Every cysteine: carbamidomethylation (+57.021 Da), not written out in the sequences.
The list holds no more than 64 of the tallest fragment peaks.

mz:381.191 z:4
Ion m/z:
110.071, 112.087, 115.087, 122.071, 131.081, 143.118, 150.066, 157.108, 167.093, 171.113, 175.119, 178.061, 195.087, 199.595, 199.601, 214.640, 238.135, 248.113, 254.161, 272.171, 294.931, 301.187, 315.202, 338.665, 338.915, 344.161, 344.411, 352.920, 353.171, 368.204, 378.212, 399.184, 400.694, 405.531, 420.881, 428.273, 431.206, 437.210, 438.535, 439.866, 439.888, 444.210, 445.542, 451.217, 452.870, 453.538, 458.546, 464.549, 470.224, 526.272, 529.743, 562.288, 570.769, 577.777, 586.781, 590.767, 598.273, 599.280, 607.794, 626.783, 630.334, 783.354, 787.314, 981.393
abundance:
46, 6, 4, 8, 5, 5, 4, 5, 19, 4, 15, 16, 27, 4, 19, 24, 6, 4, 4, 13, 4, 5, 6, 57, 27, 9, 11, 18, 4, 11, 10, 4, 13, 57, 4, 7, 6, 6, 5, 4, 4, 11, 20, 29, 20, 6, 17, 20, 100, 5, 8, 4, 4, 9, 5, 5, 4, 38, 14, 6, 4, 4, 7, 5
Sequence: LGHGNRSPCDRPR
Reliability: confident
Modifications: only the fixed ones
Chemical formula: C60H100N26O19S
Calculated monoisotopic mass: 1520.7379 Da
Explained intensity: 65%
Protein match: E3 ubiquitin-protein ligase HERC2 (HERC2, O95714)
What each peak is:
- 470.224: y12+++
- 405.531: y10+++
- 338.665: y11++++
- 110.071: imm(H)
- 599.280: y10-NH3++
- 451.217: y11+++
- 195.087: internal GH
- 338.915: y11++++ 13C
- 214.640: y3++
- 167.093: internal GH-CO
- 352.920: y12++++
- 175.119: y1+
- 607.794: y10++
- 272.171: y2+
- 400.694: y6++
- 444.210: y7++
- 428.273: y3+
- 112.087: imm(R-NH3)
- 157.108: y1-H2O+
- 526.272: y4-NH3+
- 143.118: a2+
- 570.769: y9-NH3++
- 254.161: y2-H2O+
- 353.171: b7-NH3++
- 171.113: b2+
- 783.354: y6-NH3+

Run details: Sample species: Homo sapiens. Recorded for this sample: strain: HEK293; material: cells; method: SILAC labelling; fraction: 03. Digested with trypsin. Fragmentation = HCD.